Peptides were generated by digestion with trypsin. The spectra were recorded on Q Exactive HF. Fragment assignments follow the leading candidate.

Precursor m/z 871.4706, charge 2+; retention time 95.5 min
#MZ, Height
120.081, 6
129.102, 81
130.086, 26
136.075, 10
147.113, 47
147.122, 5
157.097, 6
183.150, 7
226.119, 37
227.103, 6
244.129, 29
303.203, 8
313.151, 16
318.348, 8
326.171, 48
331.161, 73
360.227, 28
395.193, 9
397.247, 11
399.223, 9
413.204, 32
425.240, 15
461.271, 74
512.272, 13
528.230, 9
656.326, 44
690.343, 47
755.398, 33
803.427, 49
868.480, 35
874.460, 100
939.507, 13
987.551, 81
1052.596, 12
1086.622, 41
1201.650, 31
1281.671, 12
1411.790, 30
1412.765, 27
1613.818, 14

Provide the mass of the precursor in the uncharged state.
1740.927 Da [(m/z − 1.00728) × 2].

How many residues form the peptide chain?
17 residues.

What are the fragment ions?
129.102 = y1-H2O, 130.086 = y1-NH3, 147.113 = y1, 157.097 = int GV, 226.119 = b2-H2O, 227.103 = b2-NH3, 244.129 = b2, 303.203 = y3, 313.151 = b3-H2O, 326.171 = int PLD, 331.161 = b3, 360.227 = y4, 399.223 = int DVIA, 413.204 = int DSPL, 425.240 = int PLDV, 461.271 = y5, 656.326 = b6, 690.343 = y7, 755.398 = b7, 803.427 = y8, 868.480 = b8, 874.460 = y9, 939.507 = b9, 987.551 = y10, 1052.596 = b10, 1086.622 = y11, 1201.650 = y12, 1281.671 = b12, 1411.790 = y14, 1613.818 = y16

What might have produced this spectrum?
KDSPLDVIAINDTGGVK
Assignment confidence: secure, 99%
Not ruled out: none

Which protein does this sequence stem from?
Glyceraldehyde-3-phosphate dehydrogenase (LOC100815649, I1ML66), residues 91 to 107; number of other genes with the same peptide: 4.

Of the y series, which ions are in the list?
y1, y3, y4, y5, y7, y8, y9, y10, y11, y12, y14 and y16.